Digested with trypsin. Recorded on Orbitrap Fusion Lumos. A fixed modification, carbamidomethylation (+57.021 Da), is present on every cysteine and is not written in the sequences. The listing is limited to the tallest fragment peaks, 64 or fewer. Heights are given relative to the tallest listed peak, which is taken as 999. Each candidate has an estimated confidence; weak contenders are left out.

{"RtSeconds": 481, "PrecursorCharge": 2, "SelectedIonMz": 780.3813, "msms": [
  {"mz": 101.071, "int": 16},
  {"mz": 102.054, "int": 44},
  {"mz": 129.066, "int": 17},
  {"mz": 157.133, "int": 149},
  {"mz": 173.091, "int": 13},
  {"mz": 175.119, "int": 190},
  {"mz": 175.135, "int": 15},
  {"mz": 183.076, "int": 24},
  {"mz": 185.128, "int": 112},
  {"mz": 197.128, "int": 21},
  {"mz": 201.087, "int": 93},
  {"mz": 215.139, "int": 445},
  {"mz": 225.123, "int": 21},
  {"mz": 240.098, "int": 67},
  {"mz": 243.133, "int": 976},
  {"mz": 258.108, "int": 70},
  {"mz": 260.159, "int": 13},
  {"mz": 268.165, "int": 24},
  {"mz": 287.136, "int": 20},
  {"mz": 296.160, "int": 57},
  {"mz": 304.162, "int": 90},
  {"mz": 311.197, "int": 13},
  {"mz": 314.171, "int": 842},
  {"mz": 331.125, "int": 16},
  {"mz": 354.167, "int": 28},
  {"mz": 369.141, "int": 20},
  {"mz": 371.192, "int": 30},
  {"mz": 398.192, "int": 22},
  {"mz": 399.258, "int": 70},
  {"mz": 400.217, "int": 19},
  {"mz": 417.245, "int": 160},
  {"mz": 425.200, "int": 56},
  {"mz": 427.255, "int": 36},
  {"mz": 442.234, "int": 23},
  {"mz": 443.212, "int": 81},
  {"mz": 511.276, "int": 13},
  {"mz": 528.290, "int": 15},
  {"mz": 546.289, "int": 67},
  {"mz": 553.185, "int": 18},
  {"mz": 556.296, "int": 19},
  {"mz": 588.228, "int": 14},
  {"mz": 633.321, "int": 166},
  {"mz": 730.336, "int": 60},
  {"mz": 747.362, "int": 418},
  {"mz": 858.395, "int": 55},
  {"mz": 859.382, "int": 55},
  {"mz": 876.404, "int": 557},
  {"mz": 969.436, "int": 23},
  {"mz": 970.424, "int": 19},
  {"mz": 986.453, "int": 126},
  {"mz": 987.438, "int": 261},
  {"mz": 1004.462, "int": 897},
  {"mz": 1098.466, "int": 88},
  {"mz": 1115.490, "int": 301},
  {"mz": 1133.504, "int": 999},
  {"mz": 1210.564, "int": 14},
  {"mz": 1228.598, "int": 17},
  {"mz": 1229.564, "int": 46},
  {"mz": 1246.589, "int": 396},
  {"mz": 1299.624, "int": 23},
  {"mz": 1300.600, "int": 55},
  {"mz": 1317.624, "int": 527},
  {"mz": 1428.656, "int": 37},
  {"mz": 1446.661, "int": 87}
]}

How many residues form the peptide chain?
Length: 13 residues.

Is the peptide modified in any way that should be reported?
No, none.

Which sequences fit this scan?
IEALEQENSELER
Certainty: confident

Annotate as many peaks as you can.
175.119: y1, 304.162: y2, 417.245: y3, 546.289: y4, 633.321: y5, 747.362: y6, 876.404: y7, 1004.462: y8, 1133.504: y9, 1246.589: y10, 1317.624: y11, 1446.661: y12, 243.133: b2, 314.171: b3, 427.255: b4, 556.296: b5, 287.136: y2-NH3, 400.217: y3-NH3, 730.336: y6-NH3, 858.395: y7-H2O, 859.382: y7-NH3, 986.453: y8-H2O, 987.438: y8-NH3, 1115.490: y9-H2O, 1229.564: y10-NH3, 1299.624: y11-H2O, 1300.600: y11-NH3, 1428.656: y12-H2O, 225.123: b2-H2O, 296.160: b3-H2O, 215.139: a2, 399.258: a4, 157.133: AL-CO internal, 173.091: EA-CO internal, 183.076: EA-H2O internal, 185.128: AL internal, 201.087: EA internal, 240.098: EQ-H2O internal, 258.108: EQ internal, 331.125: ENS internal, 371.192: LEQ internal, 443.212: EALE internal, 101.071: imm Q, 102.054: imm E